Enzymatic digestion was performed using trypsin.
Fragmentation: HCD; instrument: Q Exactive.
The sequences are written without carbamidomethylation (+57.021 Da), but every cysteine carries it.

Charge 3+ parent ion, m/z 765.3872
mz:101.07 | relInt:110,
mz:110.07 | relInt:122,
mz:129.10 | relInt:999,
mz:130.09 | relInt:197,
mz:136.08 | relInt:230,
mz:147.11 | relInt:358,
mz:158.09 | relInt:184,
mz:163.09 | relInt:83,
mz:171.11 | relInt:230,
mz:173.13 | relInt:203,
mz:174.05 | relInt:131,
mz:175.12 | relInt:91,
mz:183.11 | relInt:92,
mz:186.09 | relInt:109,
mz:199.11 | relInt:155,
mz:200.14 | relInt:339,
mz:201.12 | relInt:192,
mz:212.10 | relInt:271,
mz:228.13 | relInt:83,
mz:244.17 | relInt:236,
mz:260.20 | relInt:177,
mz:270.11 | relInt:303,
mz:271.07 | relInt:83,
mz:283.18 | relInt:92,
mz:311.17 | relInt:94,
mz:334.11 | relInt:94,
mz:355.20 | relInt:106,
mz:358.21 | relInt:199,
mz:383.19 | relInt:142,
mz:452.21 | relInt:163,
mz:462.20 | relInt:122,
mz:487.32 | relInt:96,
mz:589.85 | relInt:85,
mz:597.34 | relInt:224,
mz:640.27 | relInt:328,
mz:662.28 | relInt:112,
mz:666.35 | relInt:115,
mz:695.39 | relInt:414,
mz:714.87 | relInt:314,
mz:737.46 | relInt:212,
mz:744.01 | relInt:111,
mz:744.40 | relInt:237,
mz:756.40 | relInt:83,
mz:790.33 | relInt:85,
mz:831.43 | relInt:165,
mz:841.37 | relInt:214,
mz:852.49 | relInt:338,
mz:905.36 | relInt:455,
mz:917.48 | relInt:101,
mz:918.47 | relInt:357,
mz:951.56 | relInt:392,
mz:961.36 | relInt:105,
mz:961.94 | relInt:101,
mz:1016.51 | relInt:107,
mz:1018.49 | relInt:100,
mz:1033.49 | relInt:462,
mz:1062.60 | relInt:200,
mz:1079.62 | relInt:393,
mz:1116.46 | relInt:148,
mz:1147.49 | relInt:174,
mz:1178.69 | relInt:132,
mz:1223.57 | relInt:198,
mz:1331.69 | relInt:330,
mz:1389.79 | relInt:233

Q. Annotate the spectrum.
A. y1 = 147.11, y2 = 260.20, y4 = 487.32, y4 2+ = 244.17, y6 = 737.46, y7 = 852.49, y8 = 951.56, y9 = 1079.62, y10 = 1178.69, y10 2+ = 589.85, y12 = 1389.79, y12 2+ = 695.39, b2 = 200.14, b4 = 462.20, b6 = 662.28, b7 = 790.33, b8 = 905.36, b10 = 1116.46, y1-H2O = 129.10, y1-NH3 = 130.09, y9-NH3 = 1062.60, b2-NH3 = 183.11, b3-CH4SO = 283.18, b8-CH4SO = 841.37, int PNV = 311.17, int M[Oxidation]DA = 334.11, immonium Q = 101.07, immonium H = 110.07

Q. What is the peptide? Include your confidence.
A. AKM[Oxidation]DAEQDPNVQVDHLNLLK
ID confidence: 0.99

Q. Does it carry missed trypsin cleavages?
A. Cleavage was missed after K2, for a total of 1.

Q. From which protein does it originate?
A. Nucleobindin-1 (NUCB1, Q02818), residues 117 to 136.